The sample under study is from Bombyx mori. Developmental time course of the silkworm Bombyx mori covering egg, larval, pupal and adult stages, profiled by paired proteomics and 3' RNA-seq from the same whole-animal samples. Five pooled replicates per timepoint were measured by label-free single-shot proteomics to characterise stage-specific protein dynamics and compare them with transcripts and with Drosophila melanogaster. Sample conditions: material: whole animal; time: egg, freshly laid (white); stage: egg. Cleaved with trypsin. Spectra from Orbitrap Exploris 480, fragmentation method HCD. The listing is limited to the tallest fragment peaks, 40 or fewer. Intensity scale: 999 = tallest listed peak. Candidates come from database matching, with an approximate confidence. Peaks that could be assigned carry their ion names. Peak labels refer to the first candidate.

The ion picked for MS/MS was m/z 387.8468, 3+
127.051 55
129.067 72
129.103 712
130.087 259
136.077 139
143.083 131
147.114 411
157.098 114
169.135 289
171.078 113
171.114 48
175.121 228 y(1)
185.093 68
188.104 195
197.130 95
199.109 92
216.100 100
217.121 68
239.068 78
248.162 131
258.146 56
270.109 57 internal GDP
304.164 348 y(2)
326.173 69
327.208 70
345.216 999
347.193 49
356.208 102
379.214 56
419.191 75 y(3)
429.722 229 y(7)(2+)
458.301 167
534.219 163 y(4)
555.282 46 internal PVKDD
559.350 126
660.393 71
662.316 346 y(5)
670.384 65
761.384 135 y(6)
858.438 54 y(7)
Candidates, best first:
1. MGDPVKDDER - 0.99
Elemental formula: C46H76N14O19S
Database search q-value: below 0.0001